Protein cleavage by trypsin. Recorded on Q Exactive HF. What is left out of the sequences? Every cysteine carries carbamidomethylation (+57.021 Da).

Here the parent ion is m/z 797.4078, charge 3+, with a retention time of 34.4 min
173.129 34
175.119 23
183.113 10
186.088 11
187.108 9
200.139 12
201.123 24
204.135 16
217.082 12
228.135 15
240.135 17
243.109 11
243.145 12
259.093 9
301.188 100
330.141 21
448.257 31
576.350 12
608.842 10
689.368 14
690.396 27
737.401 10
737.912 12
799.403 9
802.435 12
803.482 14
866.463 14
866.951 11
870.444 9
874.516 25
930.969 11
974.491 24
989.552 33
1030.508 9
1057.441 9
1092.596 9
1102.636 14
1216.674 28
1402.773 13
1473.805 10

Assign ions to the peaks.
204.135 -> y2 +GK; 301.188 -> y3 +P; 448.257 -> y4 +F; 576.350 -> y5 +K; 690.396 -> y6 +N; 803.482 -> y7 +I; 874.516 -> y8 +A; 989.552 -> y9 +D; 1102.636 -> y10 +L; 1216.674 -> y11 +N; 608.842 -> y11²⁺; 1402.773 -> y13 +SV; 1473.805 -> y14 +A; 737.401 -> y14²⁺; 866.463 -> y16²⁺ +EE; 930.969 -> y17²⁺ +E; 974.491 -> y18²⁺ +S; 201.123 -> b2 +LS; 187.108 -> y2-NH3; 183.113 -> b2-H2O; 240.135 -> b3-H2O; 1057.441 -> b11-H2O; 173.129 -> a2; 186.088 -> int. GQ; 200.139 -> int. NL-CO; 217.082 -> int. SE; 228.135 -> int. NL; 243.109 -> int. GGQ; 243.145 -> int. NK; 259.093 -> int. EE; 330.141 -> int. SGGQ

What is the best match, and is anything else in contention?
1. LSGGQSEEEASVNLDAINKFPGK [very strong, 99%]